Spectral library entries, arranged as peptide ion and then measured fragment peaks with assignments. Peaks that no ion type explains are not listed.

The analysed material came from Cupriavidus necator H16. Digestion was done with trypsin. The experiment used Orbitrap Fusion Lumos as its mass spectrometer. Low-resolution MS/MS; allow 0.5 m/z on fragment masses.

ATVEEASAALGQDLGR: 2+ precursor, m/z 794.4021
173.0 ... 129 [b2]
232.1 ... 144 [y2]
254.1 ... 129 [b3-H2O]
345.1 ... 142 [y3]
383.1 ... 144 [b4-H2O]
401.1 ... 125 [b4]
530.2 ... 112 [b5]
583.1 ... 136 [b6-H2O]
645.2 ... 864 [y6]
646.2 ... 396 [y6 13C]
741.2 ... 235 [b8-H2O or y7-NH3]
758.3 ... 515 [y7]
829.4 ... 524 [y8]
830.3 ... 555 [b9]
831.2 ... 120 [b9 13C]
900.4 ... 452 [y9]
901.4 ... 172 [y9 13C]
987.4 ... 999 [y10]
988.3 ... 651 [y10 13C]
1058.4 ... 326 [y11]
1187.5 ... 400 [y12]
1188.4 ... 223 [y12 13C]
1316.6 ... 183 [y13]
Confidence in the match: 0.99